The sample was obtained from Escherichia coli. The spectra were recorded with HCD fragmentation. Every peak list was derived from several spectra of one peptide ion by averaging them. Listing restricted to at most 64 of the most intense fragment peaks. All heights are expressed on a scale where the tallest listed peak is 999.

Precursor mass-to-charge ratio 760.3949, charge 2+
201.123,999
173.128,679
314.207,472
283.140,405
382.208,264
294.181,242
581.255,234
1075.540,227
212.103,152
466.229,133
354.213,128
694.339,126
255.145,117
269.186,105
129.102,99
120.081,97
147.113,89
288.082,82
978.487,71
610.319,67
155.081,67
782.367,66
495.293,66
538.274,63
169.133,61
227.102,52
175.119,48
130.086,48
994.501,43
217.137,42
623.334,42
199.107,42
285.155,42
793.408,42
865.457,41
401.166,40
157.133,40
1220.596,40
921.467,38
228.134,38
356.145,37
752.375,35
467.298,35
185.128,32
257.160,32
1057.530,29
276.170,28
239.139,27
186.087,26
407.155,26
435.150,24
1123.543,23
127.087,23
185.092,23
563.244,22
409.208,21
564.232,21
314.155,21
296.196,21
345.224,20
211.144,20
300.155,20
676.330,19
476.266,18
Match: SLLMPGGAVIN[Deamidated]GDFK
Match probability: 0.99
Modified residues: deamidation on N11; Monoisotopic mass: 1518.7752 Da; Backbone bonds with an ion: 12 of 14
Peak identities:
m/z 147.113: y1
m/z 294.181: y2
m/z 409.208: y3
m/z 466.229: y4
m/z 581.255: y5
m/z 694.339: y6
m/z 793.408: y7
m/z 921.467: y9
m/z 978.487: y10
m/z 1075.540: y11
m/z 538.274: y11++
m/z 201.123: b2
m/z 314.207: b3
m/z 129.102: y1-H2O
m/z 130.086: y1-NH3
m/z 276.170: y2-H2O
m/z 563.244: y5-H2O
m/z 564.232: y5-NH3
m/z 676.330: y6-H2O
m/z 1057.530: y11-H2O
m/z 296.196: b3-H2O
m/z 173.128: a2
m/z 127.087: internal-PG-CO
m/z 155.081: internal-PG
m/z 186.087: internal-GGA
m/z 212.103: internal-PGG
m/z 228.134: internal-GAV
m/z 283.140: internal-PGGA
m/z 285.155: internal-GGAV
m/z 288.082: internal-N[Deamidated]GD
m/z 382.208: internal-PGGAV
m/z 401.166: internal-IN[Deamidated]GD
m/z 435.150: internal-N[Deamidated]GDF
m/z 495.293: internal-PGGAVI
m/z 120.081: imm. F